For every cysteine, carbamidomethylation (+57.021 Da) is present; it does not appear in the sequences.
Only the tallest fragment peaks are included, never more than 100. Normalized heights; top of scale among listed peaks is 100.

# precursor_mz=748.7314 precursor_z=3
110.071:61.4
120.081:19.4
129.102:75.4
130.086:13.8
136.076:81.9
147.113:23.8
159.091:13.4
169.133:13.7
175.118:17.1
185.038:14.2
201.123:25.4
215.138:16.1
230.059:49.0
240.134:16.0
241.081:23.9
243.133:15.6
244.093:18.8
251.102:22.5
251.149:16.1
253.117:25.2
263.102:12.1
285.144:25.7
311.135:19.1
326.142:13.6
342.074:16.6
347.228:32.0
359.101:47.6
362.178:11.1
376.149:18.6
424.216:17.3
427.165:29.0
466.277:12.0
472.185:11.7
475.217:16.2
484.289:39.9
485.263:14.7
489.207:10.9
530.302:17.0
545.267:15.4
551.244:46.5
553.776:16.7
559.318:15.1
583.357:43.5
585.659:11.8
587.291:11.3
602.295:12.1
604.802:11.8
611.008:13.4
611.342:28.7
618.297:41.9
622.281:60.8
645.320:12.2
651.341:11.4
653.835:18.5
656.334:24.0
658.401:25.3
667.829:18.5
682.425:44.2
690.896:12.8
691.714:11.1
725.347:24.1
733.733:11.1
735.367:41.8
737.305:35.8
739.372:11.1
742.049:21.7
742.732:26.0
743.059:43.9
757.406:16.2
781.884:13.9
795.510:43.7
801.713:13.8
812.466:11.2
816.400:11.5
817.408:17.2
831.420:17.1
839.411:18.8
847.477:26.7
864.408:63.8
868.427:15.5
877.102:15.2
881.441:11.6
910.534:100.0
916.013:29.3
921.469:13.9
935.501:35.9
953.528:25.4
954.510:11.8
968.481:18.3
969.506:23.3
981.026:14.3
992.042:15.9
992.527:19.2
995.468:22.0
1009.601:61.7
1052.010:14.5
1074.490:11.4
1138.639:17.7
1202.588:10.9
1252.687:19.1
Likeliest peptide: (+42.01)-ELEHALEKNEVDLVVHSLK - 0.99
Molecular formula: C99H162N26O33 | Theoretical neutral mass: 2243.1798 Da | Share of listed intensity explained: 52% | Order taken from the database: S17-L18
Peak annotations:
imm(H)	110.071
y1-H2O	129.102
y1-NH3	130.086
y1	147.113
internal SL	201.123
internal LE-CO	215.138
internal LE	243.133
internal NE	244.093
b2	285.144
y3	347.228
y4-H2O	466.277
y4	484.289
b9-NH3++	545.267
b4	551.244
b9++	553.776
y5	583.357
y16+++	611.008
y16+++ isotope	611.342
b10++	618.297
b5	622.281
b11++	667.829
y6	682.425
y12++	690.896
y18+++	691.714
b12++	725.347
b6	735.367
parent-H2O+++	742.732
parent-NH3+++	743.059
b13++	781.884
y7	795.510
b14++	831.420
y15++	847.477
b7	864.408
y8	910.534
y16++	916.013
y9	1009.601
y10	1138.639
y11	1252.687

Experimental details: The sample was obtained from Homo sapiens. Peptides were generated by digestion with trypsin. Fragmentation by HCD.